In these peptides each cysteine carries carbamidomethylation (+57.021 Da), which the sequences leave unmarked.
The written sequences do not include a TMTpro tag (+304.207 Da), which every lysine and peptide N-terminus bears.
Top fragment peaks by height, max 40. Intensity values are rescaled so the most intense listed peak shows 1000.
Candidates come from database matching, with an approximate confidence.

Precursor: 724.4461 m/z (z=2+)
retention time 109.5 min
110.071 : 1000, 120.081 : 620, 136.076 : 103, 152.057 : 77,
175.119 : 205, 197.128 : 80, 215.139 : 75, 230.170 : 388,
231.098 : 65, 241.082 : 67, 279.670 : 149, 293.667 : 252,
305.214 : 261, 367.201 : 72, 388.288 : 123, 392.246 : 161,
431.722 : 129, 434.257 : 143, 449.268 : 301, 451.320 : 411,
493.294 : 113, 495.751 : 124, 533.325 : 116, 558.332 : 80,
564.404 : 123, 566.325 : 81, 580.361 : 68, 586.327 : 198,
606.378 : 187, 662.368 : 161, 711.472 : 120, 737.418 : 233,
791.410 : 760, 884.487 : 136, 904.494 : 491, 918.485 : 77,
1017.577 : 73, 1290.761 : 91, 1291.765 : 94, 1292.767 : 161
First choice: STLMFLK
Confidence: 99%
Modifications: only the fixed ones
Share of listed intensity explained: 29%
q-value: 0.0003
From protein: Protein N-terminal asparagine amidohydrolase (NTAN1, Q96AB6)
Location: 270-276
Organism: Homo sapiens
Observed mass: 1446.878 Da
Order not fixed by the main ion series: none
Peak labels:
110.071 : 1000 = n/a, 120.081 : 620 = imm(F), 136.076 : 103 = n/a, 152.057 : 77 = n/a,
175.119 : 205 = n/a, 197.128 : 80 = n/a, 215.139 : 75 = n/a, 230.170 : 388 = n/a,
231.098 : 65 = n/a, 241.082 : 67 = n/a, 279.670 : 149 = n/a, 293.667 : 252 = n/a,
305.214 : 261 = cleaved tag, 367.201 : 72 = n/a, 388.288 : 123 = n/a, 392.246 : 161 = b_1,
431.722 : 129 = n/a, 434.257 : 143 = n/a, 449.268 : 301 = n/a, 451.320 : 411 = y_1,
493.294 : 113 = b_2, 495.751 : 124 = n/a, 533.325 : 116 = n/a, 558.332 : 80 = n/a,
564.404 : 123 = y_2, 566.325 : 81 = n/a, 580.361 : 68 = n/a, 586.327 : 198 = n/a,
606.378 : 187 = b_3, 662.368 : 161 = n/a, 711.472 : 120 = y_3, 737.418 : 233 = b_4,
791.410 : 760 = n/a, 884.487 : 136 = b_5, 904.494 : 491 = n/a, 918.485 : 77 = n/a,
1017.577 : 73 = n/a, 1290.761 : 91 = n/a, 1291.765 : 94 = n/a, 1292.767 : 161 = n/a

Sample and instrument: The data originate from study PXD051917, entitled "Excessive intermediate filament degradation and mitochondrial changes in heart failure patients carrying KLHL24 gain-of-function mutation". Biological source: Homo sapiens. Cleaved with trypsin. Measured on Orbitrap Exploris 480 (HCD).